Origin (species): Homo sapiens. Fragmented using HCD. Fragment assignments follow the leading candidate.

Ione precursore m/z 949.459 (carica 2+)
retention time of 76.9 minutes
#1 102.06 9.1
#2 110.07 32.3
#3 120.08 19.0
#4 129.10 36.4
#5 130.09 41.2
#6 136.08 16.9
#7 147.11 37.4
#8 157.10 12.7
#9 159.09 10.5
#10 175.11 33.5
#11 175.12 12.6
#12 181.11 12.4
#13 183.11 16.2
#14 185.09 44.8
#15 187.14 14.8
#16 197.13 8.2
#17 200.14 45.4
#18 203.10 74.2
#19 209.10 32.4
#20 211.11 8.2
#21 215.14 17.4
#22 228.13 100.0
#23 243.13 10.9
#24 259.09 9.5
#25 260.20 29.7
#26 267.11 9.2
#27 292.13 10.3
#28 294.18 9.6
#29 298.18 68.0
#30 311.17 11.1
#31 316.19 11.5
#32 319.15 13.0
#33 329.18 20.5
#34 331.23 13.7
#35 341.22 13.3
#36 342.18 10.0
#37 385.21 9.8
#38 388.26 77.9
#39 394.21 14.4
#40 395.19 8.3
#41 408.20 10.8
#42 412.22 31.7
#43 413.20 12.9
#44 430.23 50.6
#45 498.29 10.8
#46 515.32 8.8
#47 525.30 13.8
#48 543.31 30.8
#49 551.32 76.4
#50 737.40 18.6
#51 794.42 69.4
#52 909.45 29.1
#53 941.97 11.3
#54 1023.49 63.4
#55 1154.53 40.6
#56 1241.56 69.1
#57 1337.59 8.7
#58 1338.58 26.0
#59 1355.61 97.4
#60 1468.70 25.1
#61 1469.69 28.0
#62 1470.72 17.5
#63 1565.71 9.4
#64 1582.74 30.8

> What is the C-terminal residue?
K = lysine.

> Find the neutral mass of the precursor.
The neutral mass is 1896.903 Da, from (m/z − 1.00728) × 2.

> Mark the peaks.
129.10 -> y1-18, 130.09 -> y1-17, 136.08 -> Imm-Y, 147.11 -> y1, 159.09 -> Imm-W, 175.11 -> a2, 185.09 -> b2-18, 187.14 -> int(TI-28), 197.13 -> int(TI-18), 200.14 -> int(IN-28), 203.10 -> b2, 215.14 -> int(TI), 228.13 -> int(IN), 260.20 -> y2, 292.13 -> int(YGA), 298.18 -> b3-18, 311.17 -> int(TIN-18), 316.19 -> b3, 329.18 -> int(TIN), 331.23 -> y3, 341.22 -> int(INL), 342.18 -> int(NLN), 388.26 -> y4, 412.22 -> b4-18, 413.20 -> b4-17, 430.23 -> b4, 515.32 -> a5, 525.30 -> b5-18, 543.31 -> b5, 551.32 -> y5, 737.40 -> y6, 794.42 -> y7, 909.45 -> y8, 1023.49 -> y9, 1154.53 -> y10, 1241.56 -> y11, 1337.59 -> y12-18, 1338.58 -> y12-17, 1355.61 -> y12, 1468.70 -> y13, 1469.69 -> y13 M+1, 1565.71 -> y14-17, 1582.74 -> y14

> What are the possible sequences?
1. TTINLNSMNDGWYGALK, 99%

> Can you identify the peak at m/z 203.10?
For m/z 203.10, the assignment is b2: the first 2 residues (TT), charge 1+.

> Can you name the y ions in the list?
y1, y2, y3, y4, y5, y6, y7, y8, y9, y10, y11, y12, y13 and y14.

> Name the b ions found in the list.
b2, b3, b4 and b5.